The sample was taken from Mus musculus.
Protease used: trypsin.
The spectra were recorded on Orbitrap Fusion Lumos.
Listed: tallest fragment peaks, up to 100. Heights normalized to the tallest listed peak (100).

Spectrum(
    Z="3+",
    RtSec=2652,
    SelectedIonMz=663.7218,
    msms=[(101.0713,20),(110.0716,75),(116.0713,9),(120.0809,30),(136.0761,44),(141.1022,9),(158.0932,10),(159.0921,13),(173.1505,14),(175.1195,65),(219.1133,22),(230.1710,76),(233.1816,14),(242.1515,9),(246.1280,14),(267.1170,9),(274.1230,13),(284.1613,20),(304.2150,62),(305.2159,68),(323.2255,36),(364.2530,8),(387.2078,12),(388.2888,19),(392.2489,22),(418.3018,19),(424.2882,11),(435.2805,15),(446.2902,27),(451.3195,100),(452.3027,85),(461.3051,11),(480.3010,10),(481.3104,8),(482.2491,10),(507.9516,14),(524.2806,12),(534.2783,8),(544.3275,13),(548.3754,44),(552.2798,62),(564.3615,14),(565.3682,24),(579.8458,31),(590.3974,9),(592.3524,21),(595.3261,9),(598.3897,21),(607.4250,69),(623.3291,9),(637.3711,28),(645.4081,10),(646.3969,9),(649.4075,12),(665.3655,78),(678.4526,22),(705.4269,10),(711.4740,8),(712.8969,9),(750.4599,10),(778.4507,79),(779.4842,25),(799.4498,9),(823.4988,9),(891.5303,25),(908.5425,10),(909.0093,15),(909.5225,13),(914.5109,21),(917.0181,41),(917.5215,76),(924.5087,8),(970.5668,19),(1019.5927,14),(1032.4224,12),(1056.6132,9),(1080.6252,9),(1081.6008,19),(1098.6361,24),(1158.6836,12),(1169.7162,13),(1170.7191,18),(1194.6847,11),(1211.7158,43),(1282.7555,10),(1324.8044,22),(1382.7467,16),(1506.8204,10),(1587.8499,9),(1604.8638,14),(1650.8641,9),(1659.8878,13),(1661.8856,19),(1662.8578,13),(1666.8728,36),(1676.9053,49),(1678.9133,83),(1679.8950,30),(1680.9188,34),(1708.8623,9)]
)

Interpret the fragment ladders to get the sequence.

For precursor m/z 663.7218 and charge 3+: neutral mass 1988.144 Da.

The y ladder begins at 19.018 (water plus a proton) and is read from the C-terminus:
y1 175.1195: +156.1017 = R
y2 607.4250: +432.3055 = K(+304.21)
y4 823.4988: +216.0738 = a gap, perhaps D + T, or E + S
y5 970.5668: +147.0680 = F
y6 1098.6361: +128.0693 = Q
y7 1211.7158: +113.0797 = L/I
y8 1324.8044: +113.0886 = L/I
What remains between the final y ion and the whole peptide (MH+)? 664.35 = a gap, left open

b ions, from the N-terminus, starting at a proton (1.007):
b1 392.2489: +391.2416 = S with the terminal +304.21
b2 552.2798: +160.0309 = C(+57.02)
b3 665.3655: +113.0857 = L/I
b4 778.4507: +113.0852 = L/I
b5 891.5303: +113.0796 = L/I
b6 1019.5927: +128.0624 = Q
b ion 1382.7467: +363.1540 = a gap, left open
Delta (MH+ - H2O - last b): 588.39 = a gap, perhaps K(+304.21) + R

Sequence with mass gaps: [TMTpro]-SC[Carbamidomethyl]LLLQF[216.0738 Da]K[TMTpro]R. I and L are not distinguished.

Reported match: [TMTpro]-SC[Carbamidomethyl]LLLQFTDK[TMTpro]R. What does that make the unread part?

Gap 216.0738 -> TD (216.075)
The whole peptide comes to 1988.137 Da, against 1988.144 measured.

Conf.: 0.99
Peaks accounted for: 778.45 b4 | 665.37 b3 | 607.43 y2 | 305.22 intact tag | 175.12 y1 | 552.28 b2 | 304.22 y2(2+) | 1211.72 y7 | 120.08 immonium F | 637.37 a3 | 891.53 b5 | 1098.64 y6 | 1324.80 y8 | 392.25 b1 | 101.07 immonium Q | 970.57 y5 | 1081.60 y6-NH3 | 1382.75 b9 | 1019.59 b6 | 524.28 a2 | 387.21 int C[Carbamidomethyl]LL | 1194.68 y7-NH3 | 705.43 y3-NH3 | 750.46 a4 | 158.09 y1-NH3 | 590.40 y2-NH3 | 799.45 y10(2+) | 1080.63 y6-H2O | 823.50 y4 | 364.25 a1